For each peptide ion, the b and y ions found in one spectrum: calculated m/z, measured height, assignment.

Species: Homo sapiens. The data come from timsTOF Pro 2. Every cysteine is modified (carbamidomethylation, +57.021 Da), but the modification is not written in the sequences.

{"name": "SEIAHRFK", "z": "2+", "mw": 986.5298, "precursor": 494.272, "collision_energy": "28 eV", "peak_mz": [217.0819,330.1660,401.2031,450.2823,538.2620,587.3412,658.3784,694.3631,771.4624,841.4315,900.5050], "h": [9,23,14,27,9,23,100,6,42,4,11], "ion": ["b2","b3","b4","y3","b5","y4","y5","b6","y6","b7","y7"]}

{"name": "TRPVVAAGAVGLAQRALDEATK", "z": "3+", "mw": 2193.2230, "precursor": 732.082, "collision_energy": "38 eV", "peak_mz": [248.1605,258.1561,319.1976,348.2136,376.7243,412.2429,448.2402,454.2773,461.7771,490.2878,516.2776,546.8298,553.3456,563.2672,582.3484,608.3383,624.3828,636.8489,646.3777,676.3512,686.3832,695.4199,721.9017,724.4282,747.3883,750.4125,752.4413,759.9468,785.9310,816.4888,821.4496,823.4785,870.9838,874.0023,903.4894,922.5469,938.5236,969.0444,974.0422,979.5684,1024.5660,1031.5480,1092.6525,1102.5851,1163.6896,1215.6692,1272.6907,1291.7480,1371.7590,1499.8176,1570.8547], "h": [25,32,17,16,28,22,77,4,12,16,10,11,9,12,11,7,9,16,12,21,16,14,12,20,11,17,25,22,21,52,15,67,17,100,10,10,69,35,40,34,23,6,9,17,11,11,10,8,7,6,10], "ion": ["y2","b2","y3","b7^2+","b8^2+","b9^2+","y4","b4","b10^2+","b11^2+","y9^2+","b12^2+","b5","y5","b13^2+","y11^2+","b6","y12^2+","b14^2+","y6","y13^2+","b7","y14^2+","b15^2+","y7","y15^2+","b8","b16^2+","y16^2+","b17^2+","y17^2+","b9","y18^2+","b18^2+","y8","b10","b19^2+","y20^2+","b20^2+","b11","b21^2+","y9","b12","y10","b13","y11","y12","b14","y13","y15","y16"]}

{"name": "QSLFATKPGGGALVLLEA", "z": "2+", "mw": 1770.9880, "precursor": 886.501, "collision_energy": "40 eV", "peak_mz": [329.1819,332.1816,445.2657,476.2504,544.3341,547.2875,648.3351,776.4301,930.5043,987.5258,996.5724,1115.5844,1225.7151,1228.6685,1296.7522,1327.7368,1440.8209], "h": [90,64,72,87,61,36,8,69,76,100,96,47,10,40,57,56,60], "ion": ["b3","y3","y4","b4","y5","b5","b6","b7","b9","b10","y11","b12","y13","b13","y14","b14","b15"]}

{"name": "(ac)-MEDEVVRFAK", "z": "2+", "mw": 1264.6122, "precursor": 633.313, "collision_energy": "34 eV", "peak_mz": [218.1499,303.1009,365.2183,418.1279,521.3195,547.1705,620.3879,646.2389,719.4563,745.3073,848.4988,901.4084,963.5258,1048.4768,1092.5684,1119.5139], "h": [45,44,44,43,100,16,69,26,96,43,86,43,99,29,93,34], "ion": ["y2","b2","y3","b3","y4","b4","y5","b5","y6","b6","y7","b7","y8","b8","y9","b9"]}